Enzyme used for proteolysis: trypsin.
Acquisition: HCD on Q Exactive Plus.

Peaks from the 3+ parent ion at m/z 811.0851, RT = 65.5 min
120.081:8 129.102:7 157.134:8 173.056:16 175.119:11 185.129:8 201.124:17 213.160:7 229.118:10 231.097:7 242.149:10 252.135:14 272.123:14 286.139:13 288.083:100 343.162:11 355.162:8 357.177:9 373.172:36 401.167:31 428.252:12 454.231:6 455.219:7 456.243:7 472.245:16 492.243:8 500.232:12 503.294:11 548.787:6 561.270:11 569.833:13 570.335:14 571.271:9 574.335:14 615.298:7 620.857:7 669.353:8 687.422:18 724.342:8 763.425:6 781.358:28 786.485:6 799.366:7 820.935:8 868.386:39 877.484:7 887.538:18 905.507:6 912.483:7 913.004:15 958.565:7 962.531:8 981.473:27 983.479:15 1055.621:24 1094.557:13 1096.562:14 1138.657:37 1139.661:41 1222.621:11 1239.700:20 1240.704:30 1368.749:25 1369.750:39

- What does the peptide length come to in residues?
  The peptide is 25 residues long.

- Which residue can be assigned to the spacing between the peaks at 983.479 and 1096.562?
  Between the peaks lies a gap of 113.083, matching leucine or isoleucine (L/I), for which the residue mass is 113.084.

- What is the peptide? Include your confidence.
  ALGKDPSAAGDILQILSGYGASGNR
Estimated confidence: 99%

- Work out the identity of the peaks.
  a2 = 157.13 | y1 = 175.12 | b2 = 185.13 | b3 = 242.15 | int GDI = 286.14 | int AGDI = 357.18 | b11^2+ = 492.24 | b12^2+ = 548.79 | y6 = 561.27 | b7 = 669.35 | y7 = 724.34 | y8 = 781.36 | y9 = 868.39 | y10 = 981.47 | b11 = 983.48 | y11 = 1094.56 | b12 = 1096.56 | y12 = 1222.62

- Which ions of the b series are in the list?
  b2, b3, b7, b11 and b12.

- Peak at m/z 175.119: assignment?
  m/z 175.119 represents y1, namely the last residue (R), charge 1+.